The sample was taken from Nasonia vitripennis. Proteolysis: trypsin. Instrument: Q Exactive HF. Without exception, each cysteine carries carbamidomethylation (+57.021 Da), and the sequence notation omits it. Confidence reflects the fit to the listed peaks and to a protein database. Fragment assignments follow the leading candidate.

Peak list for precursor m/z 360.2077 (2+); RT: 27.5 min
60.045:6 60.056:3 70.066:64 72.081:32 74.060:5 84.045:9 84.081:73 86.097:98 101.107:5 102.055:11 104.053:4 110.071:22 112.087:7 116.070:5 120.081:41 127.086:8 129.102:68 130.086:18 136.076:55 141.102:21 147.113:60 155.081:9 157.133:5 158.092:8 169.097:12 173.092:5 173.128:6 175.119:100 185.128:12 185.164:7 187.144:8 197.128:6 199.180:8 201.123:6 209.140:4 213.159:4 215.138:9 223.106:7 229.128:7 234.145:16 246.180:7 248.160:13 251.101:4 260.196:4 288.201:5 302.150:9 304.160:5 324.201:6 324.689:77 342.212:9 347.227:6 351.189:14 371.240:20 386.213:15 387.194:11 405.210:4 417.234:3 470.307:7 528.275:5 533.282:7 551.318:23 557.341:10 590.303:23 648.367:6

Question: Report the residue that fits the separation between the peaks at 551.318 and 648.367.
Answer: Between the peaks lies a gap of 97.049, matching proline (P), for which the residue mass is 97.053.

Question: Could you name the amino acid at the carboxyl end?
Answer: K (lysine).

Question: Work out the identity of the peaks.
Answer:
| m/z | ion |
|---|---|
| 147.11 | y1 |
| 234.15 | y2 |
| 347.23 | y3 |
| 551.32 | y5 |
| 648.37 | y6 |
| 324.69 | y6 2+ |
| 169.10 | b2 |
| 129.10 | y1-H2O |
| 130.09 | y1-NH3 |
| 141.10 | a2 |
| 302.15 | internal PGF |
| 405.21 | internal GFIS |
| 60.05 | immonium S |
| 70.07 | immonium P |
| 84.08 | immonium K-NH3 |
| 86.10 | immonium L/I |
| 101.11 | immonium K |
| 120.08 | immonium F |

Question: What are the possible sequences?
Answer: APGFISK
Chance of being right: 0.98

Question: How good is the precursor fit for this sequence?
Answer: From the calculated m/z, 360.2080, an error of -0.7 ppm follows.

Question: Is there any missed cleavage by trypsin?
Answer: Zero missed sites.

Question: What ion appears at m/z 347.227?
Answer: The peak at m/z 347.227 belongs to y3, i.e. the last 3 residues (ISK), charge 1+.

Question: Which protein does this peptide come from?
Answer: Mitochondrial import inner membrane translocase subunit TIM44 (A0A7M7GL85), residues 81 to 87; it is shared, with other genes numbering 1.